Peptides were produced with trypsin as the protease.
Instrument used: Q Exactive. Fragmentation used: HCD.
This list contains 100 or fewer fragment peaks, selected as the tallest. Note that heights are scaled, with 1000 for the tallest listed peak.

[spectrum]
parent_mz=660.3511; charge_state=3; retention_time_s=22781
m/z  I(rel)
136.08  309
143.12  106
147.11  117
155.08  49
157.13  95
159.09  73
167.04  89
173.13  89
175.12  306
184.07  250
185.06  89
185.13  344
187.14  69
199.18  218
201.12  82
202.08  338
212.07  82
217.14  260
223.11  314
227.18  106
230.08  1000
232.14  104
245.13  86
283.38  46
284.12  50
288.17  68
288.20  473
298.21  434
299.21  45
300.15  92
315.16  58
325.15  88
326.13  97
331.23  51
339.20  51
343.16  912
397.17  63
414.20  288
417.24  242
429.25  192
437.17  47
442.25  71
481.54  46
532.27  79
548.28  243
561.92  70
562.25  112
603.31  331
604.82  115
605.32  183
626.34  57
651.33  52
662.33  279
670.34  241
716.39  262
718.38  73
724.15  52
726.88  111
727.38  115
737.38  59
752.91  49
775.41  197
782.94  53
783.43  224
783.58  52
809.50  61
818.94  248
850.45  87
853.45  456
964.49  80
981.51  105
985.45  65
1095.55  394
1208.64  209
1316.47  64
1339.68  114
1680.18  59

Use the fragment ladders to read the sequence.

The 3+ precursor at m/z 660.3511 corresponds to a neutral mass of 1978.031 Da.

y ladder as read from the C-terminus, with water plus a proton (19.018) as the base:
y1 175.12: +156.10 = R
y2 288.20: +113.08 = L/I
y3 417.24: +129.04 = E
y4 532.27: +115.03 = D
y5 603.31: +71.04 = A
y6 716.39: +113.08 = L/I
y7 853.45: +137.06 = H
y8 981.51: +128.06 = Q
y9 1095.55: +114.04 = N
y10 1208.64: +113.09 = L/I
y11 1339.68: +131.04 = M
Whole peptide (MH+) minus the last y ion: 639.36 = a gap of unknown composition

b ladder, read from the N-terminal end, beginning with a proton (1.007):
b2 230.08: +229.07 = a gap that could be D + N
b3 343.16: +113.08 = L/I
b4 414.20: +71.04 = A

The complement of y 1339.68 lies 226.17 from b 414.20: a mass that would fit L/I + L/I

These steps get as far as (229.07 Da)LA(226.17 Da)MLNQHLADELR, leaving the gaps open. I and L are not distinguished.

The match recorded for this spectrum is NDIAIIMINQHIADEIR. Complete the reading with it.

The gap of 229.07 is ND, calculated 229.070.
The gap of 226.17 is II, calculated 226.168.
Its calculated mass is 1978.031 Da, and the precursor gives 1978.031.

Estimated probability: 99%
Fragment annotation:
ion	m/z
int. IA-CO	157.13
y1	175.12
int. IA	185.13
int. II-CO	199.18
a2	202.08
b2-H2O	212.07
int. IM-CO	217.14
int. II	227.18
b2	230.08
int. IM	245.13
y2	288.20
int. IAI	298.21
int. DIA	300.15
a3	315.16
b3-H2O	325.15
b3-NH3	326.13
b3	343.16
b4-NH3	397.17
b4	414.20
y3	417.24
int. AIIM	429.25
y4	532.27
y9++	548.28
y5	603.31
y10++	604.82
y11++	670.34
y6	716.39
y12++	726.88
y12++ isotope	727.38
y13++	783.43
y14++	818.94
y7	853.45
y8-NH3	964.49
y8	981.51
y9	1095.55
y10	1208.64
y11	1339.68